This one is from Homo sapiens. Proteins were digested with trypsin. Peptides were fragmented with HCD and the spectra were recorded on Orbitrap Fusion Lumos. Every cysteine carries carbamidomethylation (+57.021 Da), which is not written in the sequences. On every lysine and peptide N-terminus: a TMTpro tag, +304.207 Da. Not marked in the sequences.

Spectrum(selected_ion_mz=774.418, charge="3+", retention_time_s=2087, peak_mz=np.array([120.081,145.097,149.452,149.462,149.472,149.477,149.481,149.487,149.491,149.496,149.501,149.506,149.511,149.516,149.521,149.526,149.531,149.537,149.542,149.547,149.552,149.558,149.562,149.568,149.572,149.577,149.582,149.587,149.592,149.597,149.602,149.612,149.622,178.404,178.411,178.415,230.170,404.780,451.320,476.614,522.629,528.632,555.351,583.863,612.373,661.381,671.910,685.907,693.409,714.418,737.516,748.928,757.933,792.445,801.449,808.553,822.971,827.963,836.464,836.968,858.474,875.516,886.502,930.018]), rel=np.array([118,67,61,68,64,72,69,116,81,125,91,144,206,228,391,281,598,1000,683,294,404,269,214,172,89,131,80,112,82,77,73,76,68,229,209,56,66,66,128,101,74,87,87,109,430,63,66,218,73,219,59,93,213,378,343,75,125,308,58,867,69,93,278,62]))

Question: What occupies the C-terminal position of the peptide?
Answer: A, that is, alanine.

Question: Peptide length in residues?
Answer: 20 residues.

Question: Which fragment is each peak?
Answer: 737.516 -> b1 +K; 808.553 -> b2 +A; 404.780 -> b2(2+); 555.351 -> b5(2+) +PGF; 583.863 -> b6(2+) +G; 612.373 -> b7(2+) +G; 685.907 -> b8(2+) +F; 714.418 -> b9(2+) +G; 757.933 -> b10(2+) +S; 801.449 -> b11(2+) +S; 836.968 -> b12(2+) +A; 886.502 -> b13(2+) +V; 930.018 -> b14(2+) +S; 748.928 -> b10-18(2+); 792.445 -> b11-18(2+); 827.963 -> b12-18(2+); 120.081 -> immonium F

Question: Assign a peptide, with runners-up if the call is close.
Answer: KAPGFGGFGSSAVSGGSTAA
Probability: 0.99
Could also be: -

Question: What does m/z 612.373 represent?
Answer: Identity of m/z 612.373: b7(2+) - the first 7 residues (KAPGFGG), charge 2+.

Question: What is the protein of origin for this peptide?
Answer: Coatomer subunit delta (ARCN1, P48444), residues 179 to 198.

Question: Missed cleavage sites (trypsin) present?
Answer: The sequence shows 1: after K1.

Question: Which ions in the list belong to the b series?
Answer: b1, b2, b5, b6, b7, b8, b9, b10, b11, b12, b13 and b14.